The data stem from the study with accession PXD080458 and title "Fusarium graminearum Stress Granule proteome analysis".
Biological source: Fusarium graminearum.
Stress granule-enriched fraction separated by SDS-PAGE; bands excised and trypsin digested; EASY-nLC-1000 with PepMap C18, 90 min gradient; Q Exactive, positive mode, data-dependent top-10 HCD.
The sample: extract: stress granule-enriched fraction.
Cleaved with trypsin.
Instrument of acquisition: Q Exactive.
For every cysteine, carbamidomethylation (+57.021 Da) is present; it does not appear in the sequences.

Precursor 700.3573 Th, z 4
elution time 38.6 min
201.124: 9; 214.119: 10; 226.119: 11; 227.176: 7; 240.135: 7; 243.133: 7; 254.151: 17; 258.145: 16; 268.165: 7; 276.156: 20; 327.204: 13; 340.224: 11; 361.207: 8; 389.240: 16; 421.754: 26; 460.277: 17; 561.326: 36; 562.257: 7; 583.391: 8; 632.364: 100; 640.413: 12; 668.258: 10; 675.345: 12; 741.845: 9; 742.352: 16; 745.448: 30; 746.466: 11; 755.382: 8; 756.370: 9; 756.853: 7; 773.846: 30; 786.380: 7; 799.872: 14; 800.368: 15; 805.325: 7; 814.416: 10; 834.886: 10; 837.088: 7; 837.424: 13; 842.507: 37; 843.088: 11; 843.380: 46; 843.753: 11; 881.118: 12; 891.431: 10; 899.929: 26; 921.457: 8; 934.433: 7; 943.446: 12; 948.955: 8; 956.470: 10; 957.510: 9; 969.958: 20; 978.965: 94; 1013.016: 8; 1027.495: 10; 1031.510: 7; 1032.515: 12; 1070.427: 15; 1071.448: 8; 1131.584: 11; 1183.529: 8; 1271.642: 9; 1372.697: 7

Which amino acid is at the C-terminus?
K, that is, lysine.

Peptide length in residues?
The peptide is 27 residues long.

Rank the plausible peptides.
ASLSSSQLLHQHHTGAGEDPLATALEK [99%]

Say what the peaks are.
int(SL) 201.124
int(LL) 227.176
int(LE) 243.133
b3-H2O 254.151
y2-H2O 258.145
y2 276.156
y3 389.240
y8(2+) 421.754
y4 460.277
y5 561.326
y6 632.364
y7 745.448
y15(2+) 755.382
y8 842.507
y24(3+) 843.088
b18(2+) 921.457
y18(2+) 956.470
b19-H2O(2+) 969.958
b19(2+) 978.965
y19(2+) 1013.016
b20(2+) 1027.495
y13 1271.642
y14 1372.697

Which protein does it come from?
BAR domain-containing protein (FUG_LOCUS511941, A0A679NUG2, Gibberella zeae), residues 138 to 164.

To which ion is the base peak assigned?
m/z 632.364: y6, the last 6 residues (ATALEK), charge 1+.

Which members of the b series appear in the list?
b18, b19 and b20.